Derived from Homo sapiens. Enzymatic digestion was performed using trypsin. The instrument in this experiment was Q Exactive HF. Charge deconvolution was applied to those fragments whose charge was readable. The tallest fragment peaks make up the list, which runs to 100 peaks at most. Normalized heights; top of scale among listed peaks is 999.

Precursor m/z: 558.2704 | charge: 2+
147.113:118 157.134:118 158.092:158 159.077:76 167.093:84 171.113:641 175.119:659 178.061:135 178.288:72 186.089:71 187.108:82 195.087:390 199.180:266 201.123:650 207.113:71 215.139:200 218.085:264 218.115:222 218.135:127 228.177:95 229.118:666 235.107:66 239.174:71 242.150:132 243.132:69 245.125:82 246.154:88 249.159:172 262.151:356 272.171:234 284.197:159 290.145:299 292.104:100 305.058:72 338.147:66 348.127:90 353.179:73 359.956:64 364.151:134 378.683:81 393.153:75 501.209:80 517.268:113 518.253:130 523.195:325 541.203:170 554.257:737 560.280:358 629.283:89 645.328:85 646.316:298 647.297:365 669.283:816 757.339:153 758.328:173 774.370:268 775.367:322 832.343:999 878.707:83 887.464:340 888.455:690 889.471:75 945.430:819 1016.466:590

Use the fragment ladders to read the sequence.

For the precursor at m/z 558.2704 in charge state 2+, the neutral mass is 1114.526 Da.

For the y series, read from the C-terminus and start from water plus a proton (19.018):
y1 175.119: +156.101 = R
y2 262.151: +87.032 = S
y4 554.257: +292.106 = perhaps E + Y (order unknown)
y5 669.283: +115.026 = D
y6 832.343: +163.060 = Y
y7 945.430: +113.087 = L/I
y8 1016.466: +71.036 = A
What remains between the final y ion and the whole peptide (MH+)? 99.07 = V

Series: b; read from: N-terminus; start: a proton (1.007):
b2 171.113: +170.106 = perhaps A + V, or G + L/I (order unknown)
b3 284.197: +113.084 = L/I

Partial sequence: VALYD<gap 292.106>SR. L stands for leucine or isoleucine, which have the same mass.

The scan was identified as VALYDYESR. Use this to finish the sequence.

The gap of 292.106 is YE, calculated 292.106.
Total: 1114.529 Da calculated, 1114.526 Da from the precursor.

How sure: high, 99%
Peak assignments: 158.09: y1-NH3; 171.11: b2; 175.12: y1; 245.13: y2-NH3; 262.15: y2; 284.20: b3; 554.26: y4; 669.28: y5; 832.34: y6; 945.43: y7; 1016.47: y8